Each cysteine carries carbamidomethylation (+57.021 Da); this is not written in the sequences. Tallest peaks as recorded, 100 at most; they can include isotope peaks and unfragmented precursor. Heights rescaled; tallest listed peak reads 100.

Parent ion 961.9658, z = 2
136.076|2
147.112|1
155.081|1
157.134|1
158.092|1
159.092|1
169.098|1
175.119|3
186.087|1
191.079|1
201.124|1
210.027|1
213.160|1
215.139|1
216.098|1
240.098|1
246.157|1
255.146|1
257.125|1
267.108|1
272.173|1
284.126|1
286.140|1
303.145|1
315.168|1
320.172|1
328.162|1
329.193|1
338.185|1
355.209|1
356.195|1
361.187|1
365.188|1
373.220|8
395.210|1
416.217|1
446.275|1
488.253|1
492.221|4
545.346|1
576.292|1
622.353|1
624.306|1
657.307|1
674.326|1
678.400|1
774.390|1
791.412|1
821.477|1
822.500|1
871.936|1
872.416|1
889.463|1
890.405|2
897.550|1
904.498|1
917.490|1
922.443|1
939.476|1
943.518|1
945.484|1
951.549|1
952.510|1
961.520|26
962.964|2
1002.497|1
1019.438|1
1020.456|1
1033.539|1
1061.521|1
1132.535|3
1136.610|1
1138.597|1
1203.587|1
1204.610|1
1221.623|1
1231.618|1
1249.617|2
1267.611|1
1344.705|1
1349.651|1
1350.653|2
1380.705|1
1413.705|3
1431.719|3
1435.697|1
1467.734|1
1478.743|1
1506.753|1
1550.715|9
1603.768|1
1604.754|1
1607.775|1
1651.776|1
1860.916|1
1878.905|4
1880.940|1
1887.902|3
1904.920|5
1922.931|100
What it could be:
- YRGDSLVLESEWDTPR (confident, 99%)
Modified residues: none
Mass error: +0.0 ppm
Backbone bonds with an ion: 12 of 15
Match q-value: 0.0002
Organism: Streptomyces rimosus
Measured neutral mass: 1921.917 Da
Order taken from the database: Y1-R2, G3-D4, S10-E11
Assignments: 175.12 = y1; 272.17 = y2; 373.22 = y3; 488.25 = y4; 674.33 = y5; 890.41 = y7; 1019.44 = y8; 1132.54 = y9; 1231.62 = y10; 1344.71 = y11; 1431.72 = y12; 1603.77 = y14; 320.17 = b2; 492.22 = b4; 791.41 = b7; 904.50 = b8; 1033.54 = b9; 1249.62 = b11; 1435.70 = b12; 1550.72 = b13; 1651.78 = b14; 158.09 = y1-NH3; 255.15 = y2-NH3; 355.21 = y3-H2O; 356.20 = y3-NH3; 657.31 = y5-NH3; 1413.71 = y12-H2O; 871.94 = y15-NH3++; 303.15 = b2-NH3; 774.39 = b7-NH3; 1221.62 = a11; 1922.93 = p; 136.08 = immonium Y; 159.09 = immonium W

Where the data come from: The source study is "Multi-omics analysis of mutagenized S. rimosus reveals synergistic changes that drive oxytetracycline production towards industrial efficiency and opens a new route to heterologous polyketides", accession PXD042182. Sampled organism(s): Streptomyces rimosus subsp. rimosus. Conditions of this sample: material: cells. The peptides result from digestion with trypsin. The data come from Q Exactive HF. Multiply charged fragments may be listed at their singly charged m/z, since the data were charge-deconvoluted.